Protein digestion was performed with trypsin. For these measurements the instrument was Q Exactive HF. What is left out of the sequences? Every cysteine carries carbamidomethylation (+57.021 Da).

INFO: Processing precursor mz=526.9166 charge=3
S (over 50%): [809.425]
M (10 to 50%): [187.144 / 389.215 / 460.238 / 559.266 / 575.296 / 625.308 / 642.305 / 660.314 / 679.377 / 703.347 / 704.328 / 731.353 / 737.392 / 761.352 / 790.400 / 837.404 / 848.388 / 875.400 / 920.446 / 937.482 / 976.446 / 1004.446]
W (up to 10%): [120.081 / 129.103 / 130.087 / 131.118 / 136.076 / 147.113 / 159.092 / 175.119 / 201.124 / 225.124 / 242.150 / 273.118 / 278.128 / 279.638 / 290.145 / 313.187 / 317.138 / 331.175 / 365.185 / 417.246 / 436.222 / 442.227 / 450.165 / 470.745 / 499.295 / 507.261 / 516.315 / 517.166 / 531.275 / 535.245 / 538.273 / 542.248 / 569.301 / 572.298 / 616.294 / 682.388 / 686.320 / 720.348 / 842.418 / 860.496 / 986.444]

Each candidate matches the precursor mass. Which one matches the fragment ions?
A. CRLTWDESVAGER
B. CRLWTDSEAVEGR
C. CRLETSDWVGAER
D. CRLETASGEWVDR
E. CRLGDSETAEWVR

D. Matching b and y ions: 3 for A, 3 for B, 4 for C, 13 for D and 2 for E.

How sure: confident
Peak annotations:
- 575.296: y4
- 848.388: y7
- 761.352: y6
- 1004.446: b9
- 559.266: b4
- 660.314: b5
- 642.305: b5-18
- 389.215: y3
- 731.353: b6
- 976.446: a9
- 875.400: b8
- 704.328: y5
- 986.444: b9-18
- 686.320: y5-18
- 175.119: y1
- 159.092: imm. W
- 290.145: y2
- 273.118: y2-17
- 317.138: b2
- 279.638: y4-17^2